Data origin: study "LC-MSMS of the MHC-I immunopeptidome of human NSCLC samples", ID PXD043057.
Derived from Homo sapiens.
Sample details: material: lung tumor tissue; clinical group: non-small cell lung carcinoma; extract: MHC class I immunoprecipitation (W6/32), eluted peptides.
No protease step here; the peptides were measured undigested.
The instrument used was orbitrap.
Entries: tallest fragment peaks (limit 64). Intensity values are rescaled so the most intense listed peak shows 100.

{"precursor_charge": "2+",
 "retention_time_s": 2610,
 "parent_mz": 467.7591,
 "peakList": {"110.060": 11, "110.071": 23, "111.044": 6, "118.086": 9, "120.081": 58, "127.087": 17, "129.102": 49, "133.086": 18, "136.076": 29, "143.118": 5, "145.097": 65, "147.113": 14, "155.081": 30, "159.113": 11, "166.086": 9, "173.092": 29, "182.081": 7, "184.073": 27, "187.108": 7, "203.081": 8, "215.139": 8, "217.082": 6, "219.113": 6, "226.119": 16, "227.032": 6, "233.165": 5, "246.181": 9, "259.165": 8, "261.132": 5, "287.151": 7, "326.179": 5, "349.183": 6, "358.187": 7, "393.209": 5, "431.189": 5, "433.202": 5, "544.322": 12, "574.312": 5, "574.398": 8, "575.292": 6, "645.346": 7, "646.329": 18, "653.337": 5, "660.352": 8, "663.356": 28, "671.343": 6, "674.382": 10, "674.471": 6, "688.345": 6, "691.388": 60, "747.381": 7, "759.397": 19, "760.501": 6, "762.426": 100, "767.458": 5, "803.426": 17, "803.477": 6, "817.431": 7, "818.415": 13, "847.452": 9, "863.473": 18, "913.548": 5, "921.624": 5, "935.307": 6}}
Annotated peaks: y1 (118.09) | immonium F (120.08) | a2 (145.10) | b2-H2O (155.08) | b2 (173.09) | int(AF) (219.11) | b3-H2O (226.12) | y5 (544.32) | y6 (691.39) | y7 (762.43) | b8 (817.43) | y8 (863.47)
Peptide call: ATAFRVGNV (very strong)
Precursor mass error: +0.5 ppm
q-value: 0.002